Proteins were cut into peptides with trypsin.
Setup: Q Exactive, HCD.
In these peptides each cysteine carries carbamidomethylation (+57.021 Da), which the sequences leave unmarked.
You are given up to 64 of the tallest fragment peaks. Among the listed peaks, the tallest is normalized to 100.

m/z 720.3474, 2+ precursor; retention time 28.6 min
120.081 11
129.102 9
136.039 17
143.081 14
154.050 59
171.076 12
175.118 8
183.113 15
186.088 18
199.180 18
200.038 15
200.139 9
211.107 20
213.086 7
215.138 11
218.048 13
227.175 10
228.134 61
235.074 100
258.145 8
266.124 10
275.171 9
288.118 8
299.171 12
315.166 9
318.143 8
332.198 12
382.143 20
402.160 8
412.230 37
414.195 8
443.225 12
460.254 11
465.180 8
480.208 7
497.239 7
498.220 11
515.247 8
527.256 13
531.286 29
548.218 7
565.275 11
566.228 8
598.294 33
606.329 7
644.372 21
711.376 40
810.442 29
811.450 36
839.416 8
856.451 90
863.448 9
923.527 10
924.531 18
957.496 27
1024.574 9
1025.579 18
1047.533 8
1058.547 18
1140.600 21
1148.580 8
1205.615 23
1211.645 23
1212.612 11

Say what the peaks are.
460.25 y4
531.29 y5
644.37 y6
856.45 y8
957.50 y9
1058.55 y10
1205.62 y11
235.07 b2
382.14 b3
129.10 y1-H2O
315.17 y3-NH3
443.23 y4-NH3
171.08 b2-CH4SO
318.14 b3-CH4SO
465.18 b4-H2O
566.23 b5-H2O
120.08 imm F

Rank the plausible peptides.
SM(ox)FTTPDIAQQGK
Estimated probability: 98%
Alternatives: none

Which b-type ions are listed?
b2 and b3.